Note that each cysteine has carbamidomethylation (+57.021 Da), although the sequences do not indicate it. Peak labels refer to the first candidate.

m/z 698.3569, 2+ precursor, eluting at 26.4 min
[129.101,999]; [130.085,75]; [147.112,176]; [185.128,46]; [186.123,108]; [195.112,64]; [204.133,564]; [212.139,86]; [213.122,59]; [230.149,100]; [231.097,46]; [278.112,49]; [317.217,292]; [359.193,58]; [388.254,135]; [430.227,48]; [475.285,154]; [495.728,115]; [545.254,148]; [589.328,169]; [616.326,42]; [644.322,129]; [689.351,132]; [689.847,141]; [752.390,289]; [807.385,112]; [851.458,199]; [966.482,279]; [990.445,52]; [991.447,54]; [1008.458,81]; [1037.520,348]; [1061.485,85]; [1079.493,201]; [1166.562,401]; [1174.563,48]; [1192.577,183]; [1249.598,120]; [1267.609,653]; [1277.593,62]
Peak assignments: 147.112 = y1+ +K, 204.133 = y2+ +G, 317.217 = y3+ +L, 388.254 = y4+ +A, 475.285 = y5+ +S, 589.328 = y6+ +N, 752.390 = y7+ +Y, 851.458 = y8+ +V, 966.482 = y9+ +D, 1037.520 = y10+ +A, 1166.562 = y11+ +E, 1267.609 = y12+ +T, 230.149 = b2+ +KT, 359.193 = b3+ +E, 430.227 = b4+ +A, 545.254 = b5+ +D, 644.322 = b6+ +V, 807.385 = b7+ +Y, 1008.458 = b9+ +NS, 1079.493 = b10+ +A, 1192.577 = b11+ +L, 1249.598 = b12+ +G, 129.101 = y1-H2O+, 130.085 = y1-NH3+, 186.123 = y2-H2O+, 212.139 = b2-H2O+, 213.122 = b2-NH3+, 990.445 = b9-H2O+, 495.728 = b9-H2O++, 1061.485 = b10-H2O+, 1174.563 = b11-H2O+, 616.326 = a6+, 689.351 = prec-H2O++, 689.847 = prec-NH3++, 185.128 = internal-AL, 231.097 = internal-TE, 278.112 = internal-YN, 991.447 = b9-H2O+ isotope
Likeliest peptide: KTEADVYNSALGK
Confidence in the match: very high
Modifications: none | Calculated mass: 1394.7042 Da | Precursor mass error: -3.5 ppm | Cleavages seen: 12 of 12 | Source protein: GldM (gldM, A5FIT0) | Position in protein: 213-225 | Organism: Flavobacterium johnsoniae | Order not shown by the fragments: none

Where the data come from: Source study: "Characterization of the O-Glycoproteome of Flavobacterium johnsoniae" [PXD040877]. The biological source of the sample is Flavobacterium johnsoniae UW101. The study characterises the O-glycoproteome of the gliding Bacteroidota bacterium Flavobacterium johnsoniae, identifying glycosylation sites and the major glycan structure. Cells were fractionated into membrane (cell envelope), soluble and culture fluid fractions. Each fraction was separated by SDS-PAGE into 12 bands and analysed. The sample: strain: UW101; extract: SDS-PAGE gel bands, trypsin digest. Enzyme used for proteolysis: trypsin. The spectra were recorded on Orbitrap Fusion Lumos.